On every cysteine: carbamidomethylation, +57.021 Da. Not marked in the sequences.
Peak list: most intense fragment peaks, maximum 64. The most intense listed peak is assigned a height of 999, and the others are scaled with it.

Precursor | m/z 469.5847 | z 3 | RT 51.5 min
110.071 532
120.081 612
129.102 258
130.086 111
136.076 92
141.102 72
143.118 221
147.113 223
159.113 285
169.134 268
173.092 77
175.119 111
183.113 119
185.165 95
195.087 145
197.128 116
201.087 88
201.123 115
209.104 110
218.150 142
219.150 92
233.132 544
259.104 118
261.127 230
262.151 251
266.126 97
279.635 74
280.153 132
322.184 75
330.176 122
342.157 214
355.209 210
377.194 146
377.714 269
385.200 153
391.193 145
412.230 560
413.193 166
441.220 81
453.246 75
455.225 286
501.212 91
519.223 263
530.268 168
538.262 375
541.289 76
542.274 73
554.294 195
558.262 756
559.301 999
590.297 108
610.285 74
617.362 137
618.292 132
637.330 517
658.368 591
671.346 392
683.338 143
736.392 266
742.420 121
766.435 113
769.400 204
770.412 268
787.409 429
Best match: TRGNEIVVFESR, probability 99%
Modifications: none; Chemical formula: C60H99N19O20; Calculated mass: 1405.7314 Da; Precursor error: +0.6 ppm; Intensity explained: 29%; Backbone bonds with an ion: 7 of 11; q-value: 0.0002; Protein's organism: Dehalobacter restrictus; Stretches of unproven order: T1-E5
Assigned peaks:
| m/z | ion |
|---|---|
| 120.081 | immonium F |
| 175.119 | y(1)+ |
| 262.151 | y(2)+ |
| 279.635 | b(5)++ |
| 377.194 | b(7)-NH3++ |
| 391.193 | y(3)+ |
| 530.268 | a(5)+ |
| 538.262 | y(4)+ |
| 558.262 | b(5)+ |
| 637.330 | y(5)+ |
| 671.346 | b(6)+ |
| 736.392 | y(6)+ |
| 742.420 | a(7)+ |
| 770.412 | b(7)+ |
Likely co-fragmented peptide: M[+15.9949]LSGGGVEVFGHAK/3 at m/z 468.90, with y(1)+ 147.113, y(2)+ 218.150, b(2)+ 261.127, y(3)+ 355.209, y(4)+ 412.230, b(6)+ 519.223, y(5)+ 559.301, b(7)+ 618.292, y(6)+ 658.368, y(7)+ 787.409

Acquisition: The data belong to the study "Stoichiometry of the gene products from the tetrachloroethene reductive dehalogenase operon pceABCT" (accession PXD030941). This one is from Dehalobacter restrictus. For digestion, trypsin was used. Fragmentation was carried out by HCD, with Orbitrap Exploris 480 as the instrument.